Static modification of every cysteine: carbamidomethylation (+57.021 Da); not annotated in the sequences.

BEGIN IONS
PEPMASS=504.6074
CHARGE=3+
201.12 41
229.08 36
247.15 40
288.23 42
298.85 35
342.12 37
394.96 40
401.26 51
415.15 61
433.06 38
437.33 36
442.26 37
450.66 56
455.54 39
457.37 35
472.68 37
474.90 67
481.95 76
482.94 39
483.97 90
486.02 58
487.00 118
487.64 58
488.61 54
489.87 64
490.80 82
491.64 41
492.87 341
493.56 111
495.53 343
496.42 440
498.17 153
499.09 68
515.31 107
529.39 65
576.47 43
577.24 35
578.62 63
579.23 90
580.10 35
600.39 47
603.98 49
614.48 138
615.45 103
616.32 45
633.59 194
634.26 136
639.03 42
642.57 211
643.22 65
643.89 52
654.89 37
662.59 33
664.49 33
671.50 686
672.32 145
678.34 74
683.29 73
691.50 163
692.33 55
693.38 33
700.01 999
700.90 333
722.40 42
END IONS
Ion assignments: 288.23 y2 +LR, 401.26 y3 +L, 515.31 y4 +N, 678.34 y5 +Y, 579.23 y9++, 614.48 y10++ +A, 671.50 y11++ +N, 700.01 y12++ +G
Plausible peptides:
* IGNAVHNQYNLLR, probability 99%
Calculated monoisotopic mass: 1510.8005 Da
Explained intensity: 31%
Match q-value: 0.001
Measured neutral mass: 1510.800 Da

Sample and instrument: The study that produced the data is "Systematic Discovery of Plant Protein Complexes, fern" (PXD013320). Organism: Ceratopteris richardii. The sample: run type: fraction series; material: frond extract; extract: native extract, size exclusion chromatography. Enzyme: trypsin. Spectra were acquired on Orbitrap Fusion. Fragment masses are of low resolution, good to about 0.5 m/z.